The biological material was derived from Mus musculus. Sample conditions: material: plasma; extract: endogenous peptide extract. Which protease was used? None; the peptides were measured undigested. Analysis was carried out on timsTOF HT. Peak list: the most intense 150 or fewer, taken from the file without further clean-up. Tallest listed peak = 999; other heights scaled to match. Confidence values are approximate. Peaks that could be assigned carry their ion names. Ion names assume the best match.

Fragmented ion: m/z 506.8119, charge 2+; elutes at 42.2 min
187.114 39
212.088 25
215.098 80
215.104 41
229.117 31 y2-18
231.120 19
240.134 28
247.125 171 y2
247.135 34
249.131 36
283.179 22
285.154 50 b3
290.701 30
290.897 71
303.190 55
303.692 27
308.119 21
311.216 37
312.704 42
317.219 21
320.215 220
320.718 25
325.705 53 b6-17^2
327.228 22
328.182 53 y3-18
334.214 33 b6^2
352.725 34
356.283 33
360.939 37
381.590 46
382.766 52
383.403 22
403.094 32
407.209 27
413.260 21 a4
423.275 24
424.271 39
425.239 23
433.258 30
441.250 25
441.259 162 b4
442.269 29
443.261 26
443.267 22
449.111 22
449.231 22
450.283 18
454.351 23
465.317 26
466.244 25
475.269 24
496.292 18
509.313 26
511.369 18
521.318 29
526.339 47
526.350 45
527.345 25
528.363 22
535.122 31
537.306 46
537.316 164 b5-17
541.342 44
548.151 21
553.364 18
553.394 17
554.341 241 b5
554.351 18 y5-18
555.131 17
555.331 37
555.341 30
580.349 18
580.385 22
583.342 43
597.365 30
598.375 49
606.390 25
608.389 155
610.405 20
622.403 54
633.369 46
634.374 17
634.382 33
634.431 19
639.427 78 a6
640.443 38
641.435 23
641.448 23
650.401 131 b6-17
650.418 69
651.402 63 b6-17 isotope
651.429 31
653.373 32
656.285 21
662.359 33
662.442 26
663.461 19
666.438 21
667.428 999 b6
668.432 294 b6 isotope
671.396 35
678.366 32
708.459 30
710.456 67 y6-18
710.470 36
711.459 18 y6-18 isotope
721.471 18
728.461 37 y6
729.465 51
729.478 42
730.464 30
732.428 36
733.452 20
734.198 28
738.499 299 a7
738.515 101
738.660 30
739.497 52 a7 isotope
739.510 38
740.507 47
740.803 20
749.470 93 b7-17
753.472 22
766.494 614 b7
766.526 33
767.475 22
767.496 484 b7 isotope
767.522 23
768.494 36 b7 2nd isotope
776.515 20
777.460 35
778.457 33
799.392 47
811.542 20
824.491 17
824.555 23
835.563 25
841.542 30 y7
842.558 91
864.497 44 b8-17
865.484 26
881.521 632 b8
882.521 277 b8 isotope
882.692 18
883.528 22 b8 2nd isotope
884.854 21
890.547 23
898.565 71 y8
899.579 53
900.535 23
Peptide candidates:
#1 NGLRLLVDL (uncertain, 50%)
#2 NGIRILVDL (uncertain, 50%)